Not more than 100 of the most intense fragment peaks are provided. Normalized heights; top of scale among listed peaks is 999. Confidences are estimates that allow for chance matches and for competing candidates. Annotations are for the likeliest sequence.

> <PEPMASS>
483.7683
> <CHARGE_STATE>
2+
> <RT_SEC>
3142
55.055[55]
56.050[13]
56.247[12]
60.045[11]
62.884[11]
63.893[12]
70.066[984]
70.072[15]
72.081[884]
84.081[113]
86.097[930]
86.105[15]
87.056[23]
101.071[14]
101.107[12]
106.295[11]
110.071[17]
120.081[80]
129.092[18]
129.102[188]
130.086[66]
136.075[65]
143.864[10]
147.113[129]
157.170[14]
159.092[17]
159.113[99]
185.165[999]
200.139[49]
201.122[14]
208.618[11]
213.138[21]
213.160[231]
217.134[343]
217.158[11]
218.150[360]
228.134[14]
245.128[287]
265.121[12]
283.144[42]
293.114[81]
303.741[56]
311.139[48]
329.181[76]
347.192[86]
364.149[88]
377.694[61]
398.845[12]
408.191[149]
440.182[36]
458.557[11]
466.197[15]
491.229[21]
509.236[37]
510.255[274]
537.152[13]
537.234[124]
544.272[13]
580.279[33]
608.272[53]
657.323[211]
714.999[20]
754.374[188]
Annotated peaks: y1 +K = 147.113 | y2 +A = 218.150 | y3 +E = 347.192 | y4 +Y = 510.255 | y5 +F = 657.323 | y6 +P = 754.374 | y6++ = 377.694 | b2 +VL = 213.160 | y1-H2O = 129.102 | y1-NH3 = 130.086 | y2-H2O = 200.139 | y2-NH3 = 201.122 | y3-H2O = 329.181 | a2 = 185.165 | internal-PF-CO = 217.134 | internal-PF = 245.128 | internal-FY-CO = 283.144 | internal-YE = 293.114 | internal-FY = 311.139 | internal-YEA = 364.149 | internal-PFY = 408.191 | internal-FYE = 440.182 | internal-PFYE = 537.234 | internal-PFYEA = 608.272 | Imm-P = 70.066 | Imm-V = 72.081 | Imm-K-NH3 = 84.081 | Imm-L/I = 86.097 | Imm-K = 101.107 | Imm-F = 120.081 | Imm-Y = 136.075
Best candidate: VLPFYEAK
Estimated confidence: 99%
Elemental formula: C48H71N9O12 | Explained intensity: 92% | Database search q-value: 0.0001 | Measured neutral mass: 965.522 Da | Order not shown by the fragments: V1-L2

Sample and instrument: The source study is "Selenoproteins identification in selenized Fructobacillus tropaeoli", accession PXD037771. The sample analysed here came from Fructobacillus tropaeoli. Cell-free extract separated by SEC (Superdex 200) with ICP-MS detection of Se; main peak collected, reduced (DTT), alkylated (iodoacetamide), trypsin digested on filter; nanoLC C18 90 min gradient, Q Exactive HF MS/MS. Sample conditions: strain: CRL 2034; material: cell-free extract; medium: MRSf; time: 24 h growth; extract: size-exclusion chromatography selenium peak fraction, trypsin digest. Proteins were digested with trypsin. Instrument: Q Exactive HF (fragmentation by HCD).